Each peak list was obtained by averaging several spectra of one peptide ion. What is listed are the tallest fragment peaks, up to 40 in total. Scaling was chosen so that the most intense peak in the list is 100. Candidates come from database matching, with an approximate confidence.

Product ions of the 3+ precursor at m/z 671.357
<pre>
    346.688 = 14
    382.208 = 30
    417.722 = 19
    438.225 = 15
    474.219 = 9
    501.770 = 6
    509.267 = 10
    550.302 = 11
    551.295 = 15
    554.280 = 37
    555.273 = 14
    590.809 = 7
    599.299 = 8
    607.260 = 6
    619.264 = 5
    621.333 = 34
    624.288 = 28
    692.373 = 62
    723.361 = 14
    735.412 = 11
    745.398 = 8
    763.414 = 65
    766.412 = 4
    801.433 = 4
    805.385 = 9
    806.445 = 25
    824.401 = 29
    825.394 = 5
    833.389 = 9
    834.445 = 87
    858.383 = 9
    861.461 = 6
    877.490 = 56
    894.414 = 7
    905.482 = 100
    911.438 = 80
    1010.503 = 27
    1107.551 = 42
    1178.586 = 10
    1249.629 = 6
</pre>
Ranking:
#1 RPPAGAAAAAAPVSTVDAYQK (99%)
Molecular formula: C88H142N26O28; Calculated mass: 2011.0487 Da
Labelled peaks: b_8²⁺ = 346.69, b_9²⁺ = 382.21, b_10²⁺ = 417.72, y_3 = 438.23, b_12²⁺ = 501.77, y_4 = 509.27, b_6 = 550.30, b_13²⁺ = 551.30, y_10²⁺ = 554.28, int PVSTVD = 599.30, y_5-NH3 = 607.26, b_7 = 621.33, y_5 = 624.29, b_8 = 692.37, y_6 = 723.36, a_9 = 735.41, b_9-H2O = 745.40, b_9 = 763.41, a_10 = 806.45, y_7 = 824.40, y_7 isotope = 825.39, b_10 = 834.45, a_11 = 877.49, y_8-NH3 = 894.41, b_11 = 905.48, y_8 = 911.44, y_9 = 1010.50, y_10 = 1107.55, y_11 = 1178.59, y_12 = 1249.63

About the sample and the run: This one is from Zea mays. Peptides were fragmented with CID.